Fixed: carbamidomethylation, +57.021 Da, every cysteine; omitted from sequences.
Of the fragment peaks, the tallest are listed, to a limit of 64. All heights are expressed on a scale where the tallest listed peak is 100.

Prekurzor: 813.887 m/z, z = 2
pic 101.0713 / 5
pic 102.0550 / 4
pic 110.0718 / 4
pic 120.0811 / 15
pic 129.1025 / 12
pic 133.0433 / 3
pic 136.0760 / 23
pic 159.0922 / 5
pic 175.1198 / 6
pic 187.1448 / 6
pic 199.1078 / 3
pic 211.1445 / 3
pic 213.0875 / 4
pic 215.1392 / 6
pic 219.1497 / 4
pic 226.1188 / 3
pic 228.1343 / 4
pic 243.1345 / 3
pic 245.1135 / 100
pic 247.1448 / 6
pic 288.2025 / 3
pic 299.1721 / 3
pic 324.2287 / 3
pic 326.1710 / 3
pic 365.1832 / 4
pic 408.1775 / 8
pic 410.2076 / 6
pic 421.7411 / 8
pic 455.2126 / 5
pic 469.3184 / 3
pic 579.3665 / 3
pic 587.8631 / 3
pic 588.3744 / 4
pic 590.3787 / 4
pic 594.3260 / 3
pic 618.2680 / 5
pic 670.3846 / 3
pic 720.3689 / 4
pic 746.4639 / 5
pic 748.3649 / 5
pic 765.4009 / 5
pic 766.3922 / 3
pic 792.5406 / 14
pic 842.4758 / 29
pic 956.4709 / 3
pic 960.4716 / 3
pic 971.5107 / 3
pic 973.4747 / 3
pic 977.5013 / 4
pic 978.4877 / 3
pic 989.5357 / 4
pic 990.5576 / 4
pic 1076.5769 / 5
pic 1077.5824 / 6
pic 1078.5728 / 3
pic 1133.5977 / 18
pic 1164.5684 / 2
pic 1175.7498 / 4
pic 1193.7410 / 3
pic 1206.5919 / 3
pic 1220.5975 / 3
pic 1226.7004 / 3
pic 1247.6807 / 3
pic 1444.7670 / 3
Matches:
#1 VFYLAGNPDIEYPE [favoured, 80%]
Fragment annotation: y(2) +PE 245.1135; y(3) +Y 408.1775; b(2) +VF 247.1448; b(3) +Y 410.2076; b(5) +LA 594.3260; b(7) +GN 765.4009; b(7)-NH3 748.3649; a(2) 219.1497; internal PDI 326.1710; internal PDIE 455.2126; imm E 102.0550; imm F 120.0811; imm Y 136.0760

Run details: The enzyme used for digestion was trypsin. Measured on Orbitrap Exploris 480 (HCD).